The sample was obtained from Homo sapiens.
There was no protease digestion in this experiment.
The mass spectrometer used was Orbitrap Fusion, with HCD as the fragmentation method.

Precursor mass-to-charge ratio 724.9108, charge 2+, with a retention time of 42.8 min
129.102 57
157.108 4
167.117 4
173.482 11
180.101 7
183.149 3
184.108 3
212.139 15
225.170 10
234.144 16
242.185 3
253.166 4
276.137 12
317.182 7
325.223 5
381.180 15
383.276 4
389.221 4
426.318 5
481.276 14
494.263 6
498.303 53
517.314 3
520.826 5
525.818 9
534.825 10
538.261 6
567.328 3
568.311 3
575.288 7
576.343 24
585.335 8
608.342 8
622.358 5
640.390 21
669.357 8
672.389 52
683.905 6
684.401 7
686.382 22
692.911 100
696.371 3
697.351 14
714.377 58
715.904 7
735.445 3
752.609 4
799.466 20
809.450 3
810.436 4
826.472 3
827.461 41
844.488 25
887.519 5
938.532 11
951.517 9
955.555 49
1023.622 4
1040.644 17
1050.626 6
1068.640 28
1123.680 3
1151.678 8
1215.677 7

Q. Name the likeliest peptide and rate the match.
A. RLLDSEIKIM[Oxidation]KS
Match probability: 0.99

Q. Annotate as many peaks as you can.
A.
* 234.144 = y2
* 242.185 = internal IK
* 253.166 = b2-NH3
* 276.137 = internal M[Oxidation]K
* 317.182 = y3-CH4SO
* 381.180 = y3
* 383.276 = b3
* 389.221 = internal KIM[Oxidation]
* 481.276 = b4-NH3
* 494.263 = y4
* 498.303 = b4
* 517.314 = internal KIM[Oxidation]K
* 525.818 = b9-H2O++
* 534.825 = b9++
* 567.328 = b5-H2O
* 568.311 = b5-NH3
* 585.335 = b5
* 608.342 = b10++
* 622.358 = y5
* 672.389 = b11++
* 686.382 = a6
* 692.911 = prec-CH4SO++
* 696.371 = b6-H2O
* 697.351 = b6-NH3
* 714.377 = b6
* 715.904 = prec-H2O++
* 735.445 = y6
* 799.466 = a7
* 809.450 = b7-H2O
* 810.436 = b7-NH3
* 827.461 = b7
* 887.519 = y8-CH4SO
* 938.532 = b8-NH3
* 951.517 = y8
* 955.555 = b8
* 1040.644 = a9
* 1050.626 = b9-H2O
* 1068.640 = b9
* 1151.678 = b10-CH4SO
* 1215.677 = b10